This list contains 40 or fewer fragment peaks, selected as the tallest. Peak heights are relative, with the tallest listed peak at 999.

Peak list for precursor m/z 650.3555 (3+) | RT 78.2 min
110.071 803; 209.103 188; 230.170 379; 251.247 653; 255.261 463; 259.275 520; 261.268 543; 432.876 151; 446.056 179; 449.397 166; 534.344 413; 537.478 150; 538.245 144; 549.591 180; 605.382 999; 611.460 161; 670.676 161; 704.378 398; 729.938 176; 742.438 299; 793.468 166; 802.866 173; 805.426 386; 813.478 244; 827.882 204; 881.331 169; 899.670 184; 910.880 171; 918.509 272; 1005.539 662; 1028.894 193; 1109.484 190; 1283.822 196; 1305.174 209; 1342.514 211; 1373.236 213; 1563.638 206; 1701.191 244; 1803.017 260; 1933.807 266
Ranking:
* (+229.16)-ASTGSATLSMAHAASK(+229.16): 99%
Modified residues: a TMT 6/10/11-plex tag on the N-terminus and a TMT 6/10/11-plex tag on K16
Mass error: -0.4 ppm
Intensity explained: 41%
Protein match: Malate dehydrogenase, mitochondrial (MGAL_10B038946, A0A8B6GBJ7)
Organism: Mytilus galloprovincialis
Precursor neutral mass: 1948.045 Da
Peak labels: 534.344 is y3, 605.382 is y4, 742.438 is y5, 813.478 is y6, 704.378 is b6, 805.426 is b7, 918.509 is b8, 1005.539 is b9, 110.071 is imm H, 230.170 is tag ion

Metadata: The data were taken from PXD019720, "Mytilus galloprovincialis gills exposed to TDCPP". Sample organism: Mytilus galloprovincialis. Sample details: run type: fraction series; material: gills; mixed conditions: control, solvent control (acetone) and TDCPP 10 µg/L at 7 and 28 days; extract: high pH reversed-phase peptide fraction; fraction: fraction 8. The proteins had been digested by trypsin. The mass spectrometer was LTQ Orbitrap Elite.